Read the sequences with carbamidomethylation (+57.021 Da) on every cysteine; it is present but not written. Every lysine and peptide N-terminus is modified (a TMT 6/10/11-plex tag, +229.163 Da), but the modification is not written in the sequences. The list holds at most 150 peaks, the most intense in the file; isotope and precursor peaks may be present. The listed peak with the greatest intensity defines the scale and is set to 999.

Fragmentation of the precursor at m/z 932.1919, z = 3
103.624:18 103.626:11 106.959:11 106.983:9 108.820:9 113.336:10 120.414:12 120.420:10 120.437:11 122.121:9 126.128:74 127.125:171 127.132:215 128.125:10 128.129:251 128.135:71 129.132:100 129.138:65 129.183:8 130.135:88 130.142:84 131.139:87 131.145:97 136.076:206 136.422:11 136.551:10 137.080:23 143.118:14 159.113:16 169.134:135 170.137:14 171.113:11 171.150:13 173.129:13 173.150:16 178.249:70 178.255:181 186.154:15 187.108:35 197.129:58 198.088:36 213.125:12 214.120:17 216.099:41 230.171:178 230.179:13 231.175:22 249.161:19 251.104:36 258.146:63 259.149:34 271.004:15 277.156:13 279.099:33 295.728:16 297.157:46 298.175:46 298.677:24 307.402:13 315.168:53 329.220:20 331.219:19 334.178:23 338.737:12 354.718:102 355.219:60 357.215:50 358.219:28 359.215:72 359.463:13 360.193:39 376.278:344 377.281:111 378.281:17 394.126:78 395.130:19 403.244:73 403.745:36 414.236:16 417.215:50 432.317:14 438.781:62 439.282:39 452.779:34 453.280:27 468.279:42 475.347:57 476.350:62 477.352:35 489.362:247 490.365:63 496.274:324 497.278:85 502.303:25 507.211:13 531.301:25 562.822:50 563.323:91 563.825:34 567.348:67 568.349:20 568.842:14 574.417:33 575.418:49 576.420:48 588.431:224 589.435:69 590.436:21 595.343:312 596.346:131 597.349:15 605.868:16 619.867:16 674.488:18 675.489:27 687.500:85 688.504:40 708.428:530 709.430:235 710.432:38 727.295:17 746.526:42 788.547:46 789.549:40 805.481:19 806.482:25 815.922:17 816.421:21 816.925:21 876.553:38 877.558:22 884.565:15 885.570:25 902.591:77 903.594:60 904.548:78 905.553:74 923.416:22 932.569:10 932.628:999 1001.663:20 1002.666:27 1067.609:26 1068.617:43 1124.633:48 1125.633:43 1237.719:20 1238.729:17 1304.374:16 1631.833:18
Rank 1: EHVLPVYGLYDDYVNTVVIK (firm, 99%)
Modifications: only the fixed ones
Error: +6.4 ppm
Species: Desulfitobacterium hafniense
Measured neutral mass: 2793.554 Da
Order not shown by the fragments: Y10-D12
Assignments: 126.128 -> tag reporter, 127.125 -> tag reporter, 127.132 -> tag reporter, 128.125 -> tag reporter, 128.129 -> tag reporter, 128.135 -> tag reporter, 129.132 -> tag reporter, 129.138 -> tag reporter, 130.135 -> tag reporter, 130.142 -> tag reporter, 131.139 -> tag reporter, 131.145 -> tag reporter, 136.076 -> Imm-Y, 137.080 -> Imm-Y 13C, 143.118 -> internal GL-CO, 169.134 -> internal PV-CO, 170.137 -> internal PV-CO 13C, 171.113 -> internal GL, 197.129 -> internal PV, 198.088 -> internal NT-H2O, 214.120 -> internal VN, 216.099 -> internal NT, 230.171 -> tag ion, 231.175 -> tag ion 13C, 249.161 -> internal LY-CO, 251.104 -> internal YD-CO, 277.156 -> internal LY, 279.099 -> internal YD, 297.157 -> internal VNT-H2O, 298.175 -> b3 2+, 298.677 -> b3 2+ 13C, 315.168 -> internal VNT, 331.219 -> a1, 334.178 -> internal YGL, 354.718 -> b4 2+, 355.219 -> b4 2+ 13C, 359.215 -> b1, 360.193 -> internal PVY, 376.278 -> y1, 377.281 -> y1 13C, 378.281 -> y1 13C2, 394.126 -> internal YDD, 395.130 -> internal YDD 13C, 403.244 -> b5 2+, 403.745 -> b5 2+ 13C, 414.236 -> internal VNTV, 417.215 -> internal PVYG, 452.779 -> b6 2+, 453.280 -> b6 2+ 13C, 468.279 -> a2, 489.362 -> y2, 490.365 -> y2 13C, 496.274 -> b2, 497.278 -> b2 13C, 507.211 -> internal LYDD, 562.822 -> b8 2+, 567.348 -> a3, 568.349 -> a3 13C, 588.431 -> y3, 589.435 -> y3 13C, 590.436 -> y3 13C2, 595.343 -> b3, 596.346 -> b3 13C, 597.349 -> b3 13C2, 687.500 -> y4, 688.504 -> y4 13C, 708.428 -> b4, 709.430 -> b4 13C, 710.432 -> b4 13C2, 788.547 -> y5, 789.549 -> y5 13C, 805.481 -> b5, 815.922 -> b12 2+, 816.421 -> b12 2+ 13C, 816.925 -> b12 2+ 13C2, 876.553 -> a6, 877.558 -> a6 13C, 885.570 -> y6-NH3, 902.591 -> y6, 903.594 -> y6 13C, 904.548 -> b6, 905.553 -> b6 13C, 1001.663 -> y7, 1067.609 -> b7, 1124.633 -> b8, 1125.633 -> b8 13C, 1237.719 -> b9, 1238.729 -> b9 13C

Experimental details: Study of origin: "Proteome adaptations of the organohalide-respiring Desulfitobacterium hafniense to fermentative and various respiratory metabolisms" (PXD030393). The sample was obtained from Desulfitobacterium hafniense DCB-2. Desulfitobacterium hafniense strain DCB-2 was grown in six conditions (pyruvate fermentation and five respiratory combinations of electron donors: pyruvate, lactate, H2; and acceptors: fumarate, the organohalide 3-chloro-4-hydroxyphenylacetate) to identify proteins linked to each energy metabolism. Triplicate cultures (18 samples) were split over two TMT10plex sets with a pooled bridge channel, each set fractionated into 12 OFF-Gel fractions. Conditions of this sample: strain: DCB-2; material: cells; extract: OFF-Gel peptide fraction; fraction: 02. Digested with trypsin. Which instrument and fragmentation? Orbitrap Fusion Lumos and HCD.